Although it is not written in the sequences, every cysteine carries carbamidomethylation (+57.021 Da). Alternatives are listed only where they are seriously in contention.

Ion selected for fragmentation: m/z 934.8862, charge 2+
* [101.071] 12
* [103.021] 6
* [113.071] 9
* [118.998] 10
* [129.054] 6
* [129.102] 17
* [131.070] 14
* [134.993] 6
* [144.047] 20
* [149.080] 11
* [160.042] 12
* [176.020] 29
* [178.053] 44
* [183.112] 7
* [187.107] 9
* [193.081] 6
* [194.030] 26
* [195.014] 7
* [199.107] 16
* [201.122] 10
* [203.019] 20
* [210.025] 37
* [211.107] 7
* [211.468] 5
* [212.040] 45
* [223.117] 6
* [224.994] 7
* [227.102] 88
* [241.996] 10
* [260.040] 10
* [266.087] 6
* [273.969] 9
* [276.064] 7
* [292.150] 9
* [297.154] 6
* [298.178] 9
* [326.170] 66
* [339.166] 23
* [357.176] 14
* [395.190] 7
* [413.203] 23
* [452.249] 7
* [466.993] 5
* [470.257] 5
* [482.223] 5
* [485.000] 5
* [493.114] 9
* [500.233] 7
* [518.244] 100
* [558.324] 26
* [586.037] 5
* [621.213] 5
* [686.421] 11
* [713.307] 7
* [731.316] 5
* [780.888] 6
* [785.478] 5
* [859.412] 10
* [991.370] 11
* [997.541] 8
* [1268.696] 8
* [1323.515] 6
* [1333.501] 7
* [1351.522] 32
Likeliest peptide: DCGCKPCICTVPEVSS
Match probability: 0.90
Alternatives: none found
Modifications: only the fixed ones; Mass error: +0.3 ppm; Bonds covered: 7 of 15; Precursor neutral mass: 1867.758 Da; Cleavage: one end was not made by the enzyme
Peak annotations: y2 193.081; y3 292.150; y5 518.244; b2 276.064; b4 493.114; b5 621.213; b8 991.370; b11 1351.522; y5-H2O 500.233; b11-H2O 1333.501

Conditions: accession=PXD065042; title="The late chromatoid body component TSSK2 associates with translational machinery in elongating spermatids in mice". Material from Mus musculus was analysed. Sample conditions: strain: C57BL/6; material: testis lysate; treatment: control mouse IgG immunoprecipitation; extract: co-immunoprecipitation on Protein G beads. Digestion: trypsin. The peptide ions were fragmented by HCD; the mass spectrometer was Q Exactive HF.